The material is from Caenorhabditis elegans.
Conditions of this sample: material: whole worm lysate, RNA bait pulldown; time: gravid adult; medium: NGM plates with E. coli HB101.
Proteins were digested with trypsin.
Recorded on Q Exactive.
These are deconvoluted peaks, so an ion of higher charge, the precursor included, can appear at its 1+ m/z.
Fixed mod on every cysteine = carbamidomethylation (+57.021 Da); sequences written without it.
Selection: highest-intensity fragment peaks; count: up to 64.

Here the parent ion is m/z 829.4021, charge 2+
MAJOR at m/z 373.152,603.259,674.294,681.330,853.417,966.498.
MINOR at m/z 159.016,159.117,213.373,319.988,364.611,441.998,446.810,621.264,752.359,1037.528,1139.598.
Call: [Gln->pyro-Glu]-QFNFTAITAGSSAFGR (90%)
Formula: C75H108N20O23
Matched intensity: 81%
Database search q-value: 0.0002
Protein: Probable electron transfer flavoprotein subunit alpha, mitochondrial (F27D4.1, Q93615)
Measured neutral mass: 1656.790 Da
Residues whose order the peaks leave open: Q1-N3, F4-T5, G10-R16
Fragment matches: 373.152 = b3; 603.259 = b5-H2O; 621.264 = b5; 674.294 = b6-H2O; 681.330 = y7; 752.359 = y8; 853.417 = y9; 966.498 = y10; 1037.528 = y11